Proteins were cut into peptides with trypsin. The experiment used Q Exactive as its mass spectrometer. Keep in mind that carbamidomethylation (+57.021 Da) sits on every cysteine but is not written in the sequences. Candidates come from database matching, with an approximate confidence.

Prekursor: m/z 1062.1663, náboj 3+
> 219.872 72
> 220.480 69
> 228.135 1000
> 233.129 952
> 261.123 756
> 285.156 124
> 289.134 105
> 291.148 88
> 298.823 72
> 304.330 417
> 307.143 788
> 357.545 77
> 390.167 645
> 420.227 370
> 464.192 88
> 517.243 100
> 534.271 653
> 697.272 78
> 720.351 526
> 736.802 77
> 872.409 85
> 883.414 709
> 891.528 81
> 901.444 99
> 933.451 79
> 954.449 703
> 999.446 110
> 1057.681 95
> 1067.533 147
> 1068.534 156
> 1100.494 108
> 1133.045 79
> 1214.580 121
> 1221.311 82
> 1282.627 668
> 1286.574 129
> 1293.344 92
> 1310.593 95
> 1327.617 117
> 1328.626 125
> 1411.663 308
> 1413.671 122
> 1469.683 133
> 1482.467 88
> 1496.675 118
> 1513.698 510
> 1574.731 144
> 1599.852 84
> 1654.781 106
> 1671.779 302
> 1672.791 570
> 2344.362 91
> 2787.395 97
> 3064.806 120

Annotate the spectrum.
228.135	b2
233.129	PY-28 internal
261.123	PY internal
285.156	b3
289.134	y2-18
307.143	y2
390.167	PYE internal
420.227	y3
464.192	YWN internal
517.243	y4-17
534.271	y4
720.351	y5
883.414	y6
954.449	y7
999.446	b9
1067.533	y8
1068.534	y8 iso1
1100.494	b10
1282.627	y11
1310.593	b13-17
1327.617	b13
1328.626	b13 iso1
1411.663	y12
1496.675	b14-17
1513.698	b14
1574.731	y13
1671.779	y14
1672.791	y14 iso1

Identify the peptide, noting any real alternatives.
NLGNGFCVHTLGGWPYEGGTLAYWNLCK 0.99

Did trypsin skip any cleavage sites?
None were missed.

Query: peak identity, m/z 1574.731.
Assignment for m/z 1574.731: y13, i.e. the last 13 residues (YEGGTLAYWNLCK), charge 1+.